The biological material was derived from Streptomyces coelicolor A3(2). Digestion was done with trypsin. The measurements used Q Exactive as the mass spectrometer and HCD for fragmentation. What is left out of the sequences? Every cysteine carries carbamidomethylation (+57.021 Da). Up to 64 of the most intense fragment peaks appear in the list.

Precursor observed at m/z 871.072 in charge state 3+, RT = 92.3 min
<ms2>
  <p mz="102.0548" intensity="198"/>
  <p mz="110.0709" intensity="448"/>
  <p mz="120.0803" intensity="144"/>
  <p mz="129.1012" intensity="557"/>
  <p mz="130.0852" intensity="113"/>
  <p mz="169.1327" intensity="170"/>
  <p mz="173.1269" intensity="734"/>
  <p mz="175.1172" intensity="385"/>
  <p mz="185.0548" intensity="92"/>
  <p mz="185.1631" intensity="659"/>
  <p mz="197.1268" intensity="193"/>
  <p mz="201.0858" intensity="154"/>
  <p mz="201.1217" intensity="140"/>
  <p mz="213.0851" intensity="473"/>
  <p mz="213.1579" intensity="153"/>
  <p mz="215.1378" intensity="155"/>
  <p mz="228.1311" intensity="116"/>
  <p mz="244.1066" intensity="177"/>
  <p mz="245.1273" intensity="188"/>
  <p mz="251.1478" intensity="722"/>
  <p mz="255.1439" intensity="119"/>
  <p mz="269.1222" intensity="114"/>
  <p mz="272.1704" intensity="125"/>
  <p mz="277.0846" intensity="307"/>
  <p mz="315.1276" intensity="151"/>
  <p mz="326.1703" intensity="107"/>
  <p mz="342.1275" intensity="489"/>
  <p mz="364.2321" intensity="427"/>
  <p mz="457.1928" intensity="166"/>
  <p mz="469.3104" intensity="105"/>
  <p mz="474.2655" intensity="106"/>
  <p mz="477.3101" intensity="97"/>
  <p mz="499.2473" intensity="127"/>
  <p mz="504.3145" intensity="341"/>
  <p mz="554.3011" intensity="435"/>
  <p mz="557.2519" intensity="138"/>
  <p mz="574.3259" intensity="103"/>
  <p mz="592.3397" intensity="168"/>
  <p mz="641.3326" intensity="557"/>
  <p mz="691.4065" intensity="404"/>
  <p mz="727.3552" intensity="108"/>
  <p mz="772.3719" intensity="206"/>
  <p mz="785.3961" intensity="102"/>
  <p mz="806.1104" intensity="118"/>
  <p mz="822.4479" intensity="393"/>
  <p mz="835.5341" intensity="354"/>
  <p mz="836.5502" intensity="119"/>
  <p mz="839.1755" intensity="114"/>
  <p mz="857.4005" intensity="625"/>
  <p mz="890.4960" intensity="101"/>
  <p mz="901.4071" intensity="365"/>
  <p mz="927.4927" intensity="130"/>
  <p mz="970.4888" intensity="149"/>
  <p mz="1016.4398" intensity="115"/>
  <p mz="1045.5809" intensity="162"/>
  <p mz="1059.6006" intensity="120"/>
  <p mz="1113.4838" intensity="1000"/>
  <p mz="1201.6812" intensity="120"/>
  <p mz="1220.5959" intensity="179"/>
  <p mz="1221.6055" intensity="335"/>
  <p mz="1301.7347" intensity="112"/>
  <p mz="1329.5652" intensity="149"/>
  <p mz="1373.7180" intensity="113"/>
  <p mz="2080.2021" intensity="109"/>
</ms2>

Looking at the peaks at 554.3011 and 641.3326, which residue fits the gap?
The peaks are 87.0315 apart, matching serine (S) with residue mass 87.0320.

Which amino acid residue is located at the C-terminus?
Arginine [R].

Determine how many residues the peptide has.
Length: 23 residues.

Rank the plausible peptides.
LHILDVMM[Oxidation]EAIDTPDEMSPNAPR
Posterior probability: 0.98
Alternative assignments: none

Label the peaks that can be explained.
ion	m/z
imm. E	102.05
imm. H	110.07
y1	175.12
b2	251.15
y2-NH3	255.14
y2	272.17
PDE internal	342.13
b3	364.23
b4	477.31
y5	554.30
y10^2	557.25
b5-H2O	574.33
b5	592.34
y6	641.33
b6	691.41
y7	772.37
b7	822.45
y8	901.41
y9	1016.44
y10	1113.48
y12	1329.57

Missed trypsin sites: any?
There are none.

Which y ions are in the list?
y1, y2, y5, y6, y7, y8, y9, y10 and y12.

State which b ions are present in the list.
b2, b3, b4, b5, b6 and b7.